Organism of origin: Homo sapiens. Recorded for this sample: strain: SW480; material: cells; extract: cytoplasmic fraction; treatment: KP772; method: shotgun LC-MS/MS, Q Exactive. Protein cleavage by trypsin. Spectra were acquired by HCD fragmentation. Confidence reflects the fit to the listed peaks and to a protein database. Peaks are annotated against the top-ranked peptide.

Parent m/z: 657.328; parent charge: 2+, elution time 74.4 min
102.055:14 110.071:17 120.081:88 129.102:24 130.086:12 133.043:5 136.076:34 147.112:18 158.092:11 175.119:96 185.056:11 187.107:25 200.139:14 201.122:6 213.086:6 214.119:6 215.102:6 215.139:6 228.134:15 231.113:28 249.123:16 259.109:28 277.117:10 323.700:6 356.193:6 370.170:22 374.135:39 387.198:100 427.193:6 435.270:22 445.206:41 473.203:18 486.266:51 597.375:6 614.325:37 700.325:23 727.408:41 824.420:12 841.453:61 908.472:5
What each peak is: {"y1 +R": 175.119, "y3 +PD": 387.198, "y4 +V": 486.266, "y5 +Q": 614.325, "y6 +L": 727.408, "y7 +N": 841.453, "b2 +(-17.03)-QF": 259.109, "b3 +D": 374.135, "b4 +V": 473.203, "b6 +NL": 700.325, "y1-NH3": 158.092, "y3-NH3": 370.170, "y7-NH3": 824.420, "a2": 231.113, "a4": 445.206, "int DV-CO": 187.107, "int NL-CO": 200.139, "int PD": 213.086, "int VN": 214.119, "int DV": 215.102, "int NL": 228.134, "int NLQ": 356.193, "F immonium": 120.081}
Sequence: (-17.03)-QFDVNLQVPDR (0.99)
Modified residues: cyclisation to pyroglutamate on the N-terminus
Bond coverage: 8 of 10
From protein: Transport and Golgi organization protein 1 homolog (MIA3, Q5JRA6)
Position in protein: 753-763
Observed mass: 1312.641 Da
Stretches of unproven order: Q1-F2, P9-D10